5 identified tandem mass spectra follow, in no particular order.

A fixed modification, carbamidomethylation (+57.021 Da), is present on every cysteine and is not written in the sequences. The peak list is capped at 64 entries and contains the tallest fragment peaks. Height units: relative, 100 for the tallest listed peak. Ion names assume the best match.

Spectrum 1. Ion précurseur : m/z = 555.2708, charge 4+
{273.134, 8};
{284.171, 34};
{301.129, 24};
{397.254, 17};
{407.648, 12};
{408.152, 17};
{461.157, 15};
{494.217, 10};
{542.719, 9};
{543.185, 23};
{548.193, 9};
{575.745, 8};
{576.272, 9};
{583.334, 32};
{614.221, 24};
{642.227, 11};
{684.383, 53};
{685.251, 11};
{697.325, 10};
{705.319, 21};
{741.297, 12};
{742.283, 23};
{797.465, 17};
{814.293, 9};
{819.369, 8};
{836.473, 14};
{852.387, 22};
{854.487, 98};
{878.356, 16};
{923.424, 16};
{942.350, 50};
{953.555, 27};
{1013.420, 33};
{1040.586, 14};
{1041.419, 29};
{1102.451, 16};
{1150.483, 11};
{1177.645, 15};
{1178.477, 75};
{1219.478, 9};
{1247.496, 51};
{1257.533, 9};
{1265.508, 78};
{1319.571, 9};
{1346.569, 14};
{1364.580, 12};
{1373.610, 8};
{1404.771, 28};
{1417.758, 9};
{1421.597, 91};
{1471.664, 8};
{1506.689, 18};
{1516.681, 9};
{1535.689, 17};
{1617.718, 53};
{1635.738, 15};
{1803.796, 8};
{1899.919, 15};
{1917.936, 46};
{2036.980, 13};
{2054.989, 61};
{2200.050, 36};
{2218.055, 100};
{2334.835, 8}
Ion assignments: a2 (273.134); y2 (284.171); b2 (301.129); y3 (397.254); b6++ (407.648); b3 (461.157); b4 (548.193); y4 (583.334); y5 (684.383); b5 (685.251); y6 (797.465); b6 (814.293); y7-H2O (836.473); y7 (854.487); b8 (942.350); y8 (953.555); a9 (1013.420); y9 (1040.586); b9 (1041.419); a10 (1150.483); y10 (1177.645); b10 (1178.477); b11-H2O (1247.496); b11 (1265.508); b12-H2O (1346.569); b12 (1364.580); y13 (1404.771); b13 (1421.597); b14-H2O (1516.681); b15-H2O (1617.718); b15 (1635.738); b16-H2O (1803.796); y17-H2O (1899.919); y17 (1917.936); y18-H2O (2036.980); y18 (2054.989); precursor (2218.055)
Candidate sequences:
- YHCSHEAGVHSVGLTWIHK - almost certain
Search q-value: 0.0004
Precursor neutral mass: 2217.054 Da

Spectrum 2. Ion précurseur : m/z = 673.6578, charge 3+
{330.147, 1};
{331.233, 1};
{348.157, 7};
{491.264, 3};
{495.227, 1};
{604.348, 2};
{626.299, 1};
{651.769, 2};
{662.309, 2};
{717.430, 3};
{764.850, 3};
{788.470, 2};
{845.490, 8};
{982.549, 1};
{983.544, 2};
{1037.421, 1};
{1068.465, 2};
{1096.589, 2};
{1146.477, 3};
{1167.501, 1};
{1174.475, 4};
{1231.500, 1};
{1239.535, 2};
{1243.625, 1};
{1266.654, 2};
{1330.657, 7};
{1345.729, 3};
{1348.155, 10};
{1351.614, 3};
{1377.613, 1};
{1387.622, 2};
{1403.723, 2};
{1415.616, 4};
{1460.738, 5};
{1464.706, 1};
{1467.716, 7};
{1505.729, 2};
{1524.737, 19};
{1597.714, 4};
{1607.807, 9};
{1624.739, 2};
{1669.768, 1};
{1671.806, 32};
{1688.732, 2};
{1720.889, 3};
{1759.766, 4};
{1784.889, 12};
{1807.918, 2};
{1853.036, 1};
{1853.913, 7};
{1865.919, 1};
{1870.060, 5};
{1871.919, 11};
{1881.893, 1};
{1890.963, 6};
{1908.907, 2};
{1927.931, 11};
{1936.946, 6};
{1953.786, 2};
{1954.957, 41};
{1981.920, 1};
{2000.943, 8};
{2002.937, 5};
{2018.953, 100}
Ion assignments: b3-H2O (330.147); y3 (331.233); b3 (348.157); y4 (491.264); b4 (495.227); y5 (604.348); b13++ (651.769); y6 (717.430); b15++ (764.850); y7 (788.470); y8 (845.490); y9 (982.549); b10 (1037.421); y11 (1096.589); a11 (1146.477); b12-CH4SO (1167.501); b11 (1174.475); b12 (1231.500); y12 (1243.625); y13-CH4SO (1266.654); y13 (1330.657); b14-CH4SO (1351.614); a14 (1387.622); y14-CH4SO (1403.723); b14 (1415.616); y15-CH4SO (1460.738); b15-CH4SO (1464.706); y14 (1467.716); y15 (1524.737); y16-CH4SO (1607.807); b16-CH4SO (1624.739); y16 (1671.806); b16 (1688.732); y17-CH4SO (1720.889); b17 (1759.766); y17 (1784.889); y18-CH4SO (1807.918); y18-H2O (1853.913); y18 (1871.919); precursor (2018.953)
Candidate sequences:
- M(ox)SIFGHSM(ox)GGHGALICALK - almost certain
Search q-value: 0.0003
Source protein: S-formylglutathione hydrolase (Esd, Q9R0P3)
Position in protein: 143-161
Species: Mus musculus
Precursor neutral mass: 2017.952 Da

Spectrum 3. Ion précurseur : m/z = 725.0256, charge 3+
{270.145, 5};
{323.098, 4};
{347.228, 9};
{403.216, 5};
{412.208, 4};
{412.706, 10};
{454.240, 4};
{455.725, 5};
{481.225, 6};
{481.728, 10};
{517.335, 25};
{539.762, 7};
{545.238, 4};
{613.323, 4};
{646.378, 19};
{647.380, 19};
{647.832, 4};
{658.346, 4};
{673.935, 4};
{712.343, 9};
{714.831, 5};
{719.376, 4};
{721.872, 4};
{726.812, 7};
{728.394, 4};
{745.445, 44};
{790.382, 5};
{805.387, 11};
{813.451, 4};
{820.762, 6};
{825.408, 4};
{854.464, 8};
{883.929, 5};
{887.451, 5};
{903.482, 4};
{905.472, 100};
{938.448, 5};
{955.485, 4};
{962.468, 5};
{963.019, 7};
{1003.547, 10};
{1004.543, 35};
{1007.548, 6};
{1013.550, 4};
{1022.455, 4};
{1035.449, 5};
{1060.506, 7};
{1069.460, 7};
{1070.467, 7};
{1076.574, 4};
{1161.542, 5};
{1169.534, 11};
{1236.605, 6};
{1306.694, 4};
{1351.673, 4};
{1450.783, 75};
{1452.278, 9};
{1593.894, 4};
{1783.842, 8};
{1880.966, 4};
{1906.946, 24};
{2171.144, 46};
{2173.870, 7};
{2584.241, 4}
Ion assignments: y3 (347.228); b4 (403.216); y5 (517.335); b5-H2O (545.238); y6 (646.378); y7 (745.445); b7-H2O (805.387); y8 (905.472); y9 (1004.543); b9 (1070.467); b10 (1169.534)
Candidate sequences:
- TLTSCFLSCVVCVEGIVTK - highly likely
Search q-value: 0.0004
Source protein: DNA replication licensing factor MCM3 (Mcm3, P25206)
Position in protein: 115-133
Species: Mus musculus
Precursor neutral mass: 2172.055 Da

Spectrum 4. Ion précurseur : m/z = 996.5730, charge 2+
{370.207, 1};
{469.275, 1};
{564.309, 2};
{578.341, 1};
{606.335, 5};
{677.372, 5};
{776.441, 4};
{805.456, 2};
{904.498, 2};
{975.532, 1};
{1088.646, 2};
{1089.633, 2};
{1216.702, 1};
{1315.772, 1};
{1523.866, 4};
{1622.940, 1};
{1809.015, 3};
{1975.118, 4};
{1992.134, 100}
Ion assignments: b4 (370.207); b5 (469.275); y4 (564.309); a6 (578.341); b6 (606.335); b7 (677.372); b8 (776.441); y6 (805.456); b9 (904.498); b10 (975.532); y9 (1088.646); y10 (1216.702); y13 (1523.866); y14 (1622.940); precursor (1992.134)
Candidate sequences:
- LAGQVHAVQALVQLFLER - almost certain
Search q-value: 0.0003
Source protein: Wings apart-like protein homolog (Wapl, Q65Z40)
Position in protein: 1036-1053
Species: Mus musculus
Precursor neutral mass: 1991.131 Da

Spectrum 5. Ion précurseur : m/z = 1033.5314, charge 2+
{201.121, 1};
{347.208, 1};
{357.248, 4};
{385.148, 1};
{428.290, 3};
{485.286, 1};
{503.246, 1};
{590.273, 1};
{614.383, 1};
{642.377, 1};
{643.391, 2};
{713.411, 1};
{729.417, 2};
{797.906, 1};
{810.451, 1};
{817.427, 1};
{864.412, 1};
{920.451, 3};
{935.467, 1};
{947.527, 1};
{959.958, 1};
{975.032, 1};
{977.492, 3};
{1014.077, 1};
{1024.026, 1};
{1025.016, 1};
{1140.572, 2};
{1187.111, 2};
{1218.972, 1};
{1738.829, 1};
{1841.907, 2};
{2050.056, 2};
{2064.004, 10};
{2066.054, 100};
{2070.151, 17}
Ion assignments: y3 (357.248); y4 (428.290); b7 (642.377); b8 (729.417); y14++ (797.906); y17++ (920.451); precursor-NH3++ (1025.016); y16 (1738.829); precursor (2066.054)
Candidate sequences:
- LLTSGGLSEDFSFHFAPLK - highly likely
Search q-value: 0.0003
Source protein: Translation initiation factor eIF2B subunit beta (Eif2b2, Q99LD9)
Position in protein: 112-130
Species: Mus musculus
Precursor neutral mass: 2065.048 Da

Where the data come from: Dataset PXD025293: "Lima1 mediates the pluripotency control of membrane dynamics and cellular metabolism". Source species: Mus musculus. Proximity-biotinylated lysates (1 mg) digested with LysC/trypsin; biotinylated peptides enriched with anti-biotin antibody beads; C18 Stage tips; nanoElute C18 90 min gradient; timsTOF Pro positive mode PASEF. Proteolytic enzyme: trypsin. Mass spectrometer used: timsTOF Pro. Fragment peaks have been charge-reduced to 1+ wherever their charge could be determined.